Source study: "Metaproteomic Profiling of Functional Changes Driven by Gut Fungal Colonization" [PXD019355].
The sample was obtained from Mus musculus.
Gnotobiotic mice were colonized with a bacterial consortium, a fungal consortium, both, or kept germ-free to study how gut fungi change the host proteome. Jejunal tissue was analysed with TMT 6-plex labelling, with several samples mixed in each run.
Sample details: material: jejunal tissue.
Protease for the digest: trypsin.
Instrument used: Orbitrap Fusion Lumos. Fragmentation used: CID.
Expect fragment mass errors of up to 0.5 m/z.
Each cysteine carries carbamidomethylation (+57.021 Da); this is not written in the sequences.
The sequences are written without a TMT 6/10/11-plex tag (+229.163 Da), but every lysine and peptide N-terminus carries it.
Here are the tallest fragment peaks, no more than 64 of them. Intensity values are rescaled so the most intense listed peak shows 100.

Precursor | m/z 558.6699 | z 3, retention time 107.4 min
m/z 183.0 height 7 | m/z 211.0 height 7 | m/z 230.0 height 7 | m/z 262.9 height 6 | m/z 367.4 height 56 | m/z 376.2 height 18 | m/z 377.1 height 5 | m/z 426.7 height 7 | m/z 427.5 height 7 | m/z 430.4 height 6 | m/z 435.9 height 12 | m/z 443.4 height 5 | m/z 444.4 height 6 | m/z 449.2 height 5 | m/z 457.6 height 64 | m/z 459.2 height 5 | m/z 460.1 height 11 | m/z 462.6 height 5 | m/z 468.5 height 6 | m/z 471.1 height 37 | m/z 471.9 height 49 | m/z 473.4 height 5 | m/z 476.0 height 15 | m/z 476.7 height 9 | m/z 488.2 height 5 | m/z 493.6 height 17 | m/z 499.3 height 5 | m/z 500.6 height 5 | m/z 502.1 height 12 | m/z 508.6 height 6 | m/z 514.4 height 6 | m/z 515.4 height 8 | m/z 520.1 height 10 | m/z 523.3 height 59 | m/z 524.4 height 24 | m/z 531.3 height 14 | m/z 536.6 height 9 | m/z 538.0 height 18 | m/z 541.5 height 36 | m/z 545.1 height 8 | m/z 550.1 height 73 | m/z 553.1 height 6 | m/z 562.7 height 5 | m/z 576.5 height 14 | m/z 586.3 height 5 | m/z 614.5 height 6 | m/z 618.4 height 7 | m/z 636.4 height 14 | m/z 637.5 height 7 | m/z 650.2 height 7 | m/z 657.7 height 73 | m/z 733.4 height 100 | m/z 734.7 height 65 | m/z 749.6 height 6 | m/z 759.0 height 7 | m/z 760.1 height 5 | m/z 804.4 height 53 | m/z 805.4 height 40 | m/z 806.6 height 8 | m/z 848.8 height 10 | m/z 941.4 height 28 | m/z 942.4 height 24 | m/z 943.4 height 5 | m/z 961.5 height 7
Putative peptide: LGWFAHPIFK
Match confidence: confident
PTMs: only the fixed ones; Formula: C79[13C]8H126N16[15N]2O15; Error: +1.2 ppm; Matched intensity: 38%; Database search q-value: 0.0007; From protein: Lactase/phlorizin hydrolase (Lct, F8VPT3)
Explained peaks:
y4: 733.4
y2: 523.3
y4²⁺ or b4²⁺: 367.4
b5: 804.4
b6²⁺ or y6²⁺: 471.1
b6 or y6: 941.4
y2+i: 524.4
y1: 376.2
y3: 636.4
b8²⁺: 576.5
y5²⁺: 435.9
b7²⁺: 520.1
y3-H2O: 618.4
y3+i: 637.5
y1+i: 377.1
b3: 586.3